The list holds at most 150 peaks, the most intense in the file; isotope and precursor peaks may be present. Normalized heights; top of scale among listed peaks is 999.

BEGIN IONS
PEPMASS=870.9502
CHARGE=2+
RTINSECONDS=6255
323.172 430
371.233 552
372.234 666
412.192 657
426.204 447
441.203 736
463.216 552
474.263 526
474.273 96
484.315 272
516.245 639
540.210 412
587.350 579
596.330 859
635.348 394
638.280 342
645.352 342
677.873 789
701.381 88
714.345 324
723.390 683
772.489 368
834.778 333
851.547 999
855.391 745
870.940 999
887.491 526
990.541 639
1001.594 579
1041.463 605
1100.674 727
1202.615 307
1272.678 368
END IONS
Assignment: [-17.0265]-QEEVC[+71.0371]VIDALLADIR
Probability: 90%
Modified residues: cyclisation to pyroglutamate on the N-terminus and propionamide on C5; Chemical formula: C75H125N19O26S; Calculated monoisotopic mass: 1739.8764 Da; Precursor mass error: +5.4 ppm; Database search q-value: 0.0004; Taxon: Homo sapiens; Residues the ladder does not order: Q1-V4, C5-I7, D8-A9, A12-R15
Ions assigned:
  474.263 y(4)
  587.350 y(5)
  677.873 y(12)-NH3²⁺
  855.391 b(7)
  870.940 parent²⁺
  1041.463 b(9)
  1272.678 y(11)

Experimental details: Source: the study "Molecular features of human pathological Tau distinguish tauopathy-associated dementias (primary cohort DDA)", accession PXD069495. Organism(s): Homo sapiens. Experimental condition: material: cerebral cortex; clinical group: Alzheimer disease; extract: sarkosyl-insoluble fraction. Digestion of the proteins employed trypsin. The measurements were made on timsTOF Pro.